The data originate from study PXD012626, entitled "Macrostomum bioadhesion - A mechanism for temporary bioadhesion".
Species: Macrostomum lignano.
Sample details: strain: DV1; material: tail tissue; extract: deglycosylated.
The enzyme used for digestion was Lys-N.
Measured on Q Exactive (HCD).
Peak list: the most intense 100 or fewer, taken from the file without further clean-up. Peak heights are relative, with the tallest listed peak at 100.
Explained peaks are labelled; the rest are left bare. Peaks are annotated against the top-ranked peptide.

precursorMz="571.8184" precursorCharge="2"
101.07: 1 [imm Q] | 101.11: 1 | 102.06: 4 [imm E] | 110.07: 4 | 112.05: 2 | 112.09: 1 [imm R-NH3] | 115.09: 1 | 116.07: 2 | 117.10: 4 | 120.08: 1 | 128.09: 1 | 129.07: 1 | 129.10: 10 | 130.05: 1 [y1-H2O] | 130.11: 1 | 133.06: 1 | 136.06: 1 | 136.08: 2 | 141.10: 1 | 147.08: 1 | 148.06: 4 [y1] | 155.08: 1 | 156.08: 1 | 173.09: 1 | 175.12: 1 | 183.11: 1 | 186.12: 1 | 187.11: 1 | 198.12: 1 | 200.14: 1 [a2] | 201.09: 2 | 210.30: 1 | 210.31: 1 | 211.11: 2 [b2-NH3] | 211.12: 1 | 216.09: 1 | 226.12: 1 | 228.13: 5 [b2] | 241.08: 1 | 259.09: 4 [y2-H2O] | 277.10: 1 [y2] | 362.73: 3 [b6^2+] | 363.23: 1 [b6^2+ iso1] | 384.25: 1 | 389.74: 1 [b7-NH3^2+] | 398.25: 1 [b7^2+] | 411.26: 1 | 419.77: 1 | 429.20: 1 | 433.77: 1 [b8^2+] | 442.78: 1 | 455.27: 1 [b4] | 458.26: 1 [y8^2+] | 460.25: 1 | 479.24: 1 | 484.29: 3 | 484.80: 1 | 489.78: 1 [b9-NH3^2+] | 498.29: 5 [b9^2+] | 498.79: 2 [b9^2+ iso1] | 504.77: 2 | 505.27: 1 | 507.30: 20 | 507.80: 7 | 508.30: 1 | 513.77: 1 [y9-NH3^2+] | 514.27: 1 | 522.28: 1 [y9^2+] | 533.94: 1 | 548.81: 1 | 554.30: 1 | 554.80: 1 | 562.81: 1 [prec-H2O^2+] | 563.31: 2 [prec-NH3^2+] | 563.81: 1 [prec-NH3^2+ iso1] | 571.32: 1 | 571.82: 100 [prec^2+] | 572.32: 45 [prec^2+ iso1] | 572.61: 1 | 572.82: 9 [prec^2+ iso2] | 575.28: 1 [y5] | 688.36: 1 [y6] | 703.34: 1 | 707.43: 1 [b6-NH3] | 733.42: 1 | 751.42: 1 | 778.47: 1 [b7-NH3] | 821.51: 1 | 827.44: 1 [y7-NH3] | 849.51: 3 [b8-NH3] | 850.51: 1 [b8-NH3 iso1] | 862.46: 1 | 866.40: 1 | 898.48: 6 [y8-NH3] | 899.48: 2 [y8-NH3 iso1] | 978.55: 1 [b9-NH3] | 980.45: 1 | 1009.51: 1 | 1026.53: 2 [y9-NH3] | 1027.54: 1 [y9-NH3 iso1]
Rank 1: VQARLRAAEE
Estimated probability: 0.99
PTMs: none
Chemical formula: C47H83N17O16
Calculated mass: 1141.6204 Da
Matched intensity: 69%
Bond coverage: 8 of 9
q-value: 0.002
Cleavage: one end was not made by the enzyme
Residues whose order the peaks leave open: A3-R4